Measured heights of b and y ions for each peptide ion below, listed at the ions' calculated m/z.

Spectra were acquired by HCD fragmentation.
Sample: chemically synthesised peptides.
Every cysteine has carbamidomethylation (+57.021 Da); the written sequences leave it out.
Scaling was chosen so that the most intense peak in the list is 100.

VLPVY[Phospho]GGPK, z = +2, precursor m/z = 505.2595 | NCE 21
399.1833 ... 100 "y7^2"
797.3593 ... 26 "y7"
213.1598 ... 10 "b2"
455.7253 ... 2 "y8^2"

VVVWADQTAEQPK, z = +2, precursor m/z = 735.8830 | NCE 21
636.8146 ... 100 "y11^2"
1173.5535 ... 73 "y10"
987.4742 ... 69 "y9"
199.1441 ... 68 "b2"
244.1656 ... 53 "y2"
298.2125 ... 51 "b3"
587.2804 ... 51 "y10^2"
916.4371 ... 47 "y8"
1272.6219 ... 27 "y11"
484.2918 ... 21 "b4"
372.2242 ... 20 "y3"
555.3289 ... 20 "b5"
1227.6005 ... 19 "b11"
673.3515 ... 16 "y6"
572.3038 ... 14 "y5"
501.2667 ... 12 "y4"
801.4101 ... 12 "y7"
1099.5419 ... 11 "b10"
899.4622 ... 8 "b8"
798.4145 ... 7 "b7"
670.3559 ... 6 "b6"
970.4993 ... 6 "b9"
686.3488 ... 5 "y12^2"
147.1128 ... 1 "y1"

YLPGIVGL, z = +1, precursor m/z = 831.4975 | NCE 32
555.3501 ... 100 "y6"
431.2289 ... 20 "b4"
544.3130 ... 11 "b5"
277.1547 ... 8 "b2"
288.1918 ... 8 "y3"
643.3813 ... 5 "b6"
189.1234 ... 2 "y2"
401.2758 ... 2 "y4"
668.4341 ... 2 "y7"
700.4028 ... 2 "b7"
458.2973 ... 1 "y5"

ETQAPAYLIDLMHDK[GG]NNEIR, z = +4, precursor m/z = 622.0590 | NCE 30
806.3990 ... 100 "y12^2"
749.8570 ... 92 "y11^2"
686.0142 ... 45 "y16^3"
862.9410 ... 42 "y13^2"
944.4727 ... 31 "y14^2"
692.3435 ... 25 "y10^2"
570.2812 ... 22 "y8^2"
635.8015 ... 19 "y9^2"
761.3464 ... 18 "b7"
979.9913 ... 16 "y15^2"
598.2831 ... 11 "b6"
1002.4963 ... 11 "y7"
288.2030 ... 10 "y2"
430.1932 ... 8 "b4"
887.4694 ... 8 "y6"
645.3315 ... 7 "y5"
874.4305 ... 7 "b8"
1028.5177 ... 7 "y16^2"
1139.5552 ... 7 "y8"
175.1190 ... 6 "y1"
709.6932 ... 6 "y17^3"
417.2456 ... 5 "y3"
537.9351 ... 5 "y12^3"
231.0975 ... 3 "b2"
359.1561 ... 3 "b3"
531.2885 ... 3 "y4"
527.2460 ... 2 "b5"
575.6298 ... 2 "y13^3"
733.3443 ... 2 "b18^3"
501.7518 ... 1 "y7^2"
1270.5957 ... 1 "y9"

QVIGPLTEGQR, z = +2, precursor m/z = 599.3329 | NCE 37
857.4476 ... 100 "y8"
970.5316 ... 84 "y9"
800.4261 ... 44 "y7"
590.2892 ... 40 "y5"
228.1343 ... 28 "b2"
360.1990 ... 26 "y3"
703.3734 ... 17 "y6"
175.1190 ... 12 "y1"
489.2416 ... 12 "y4"
400.7167 ... 9 "y7^2"
341.2183 ... 5 "b3"
1069.6000 ... 4 "y10"
303.1775 ... 1 "y2"
429.2274 ... 1 "y8^2"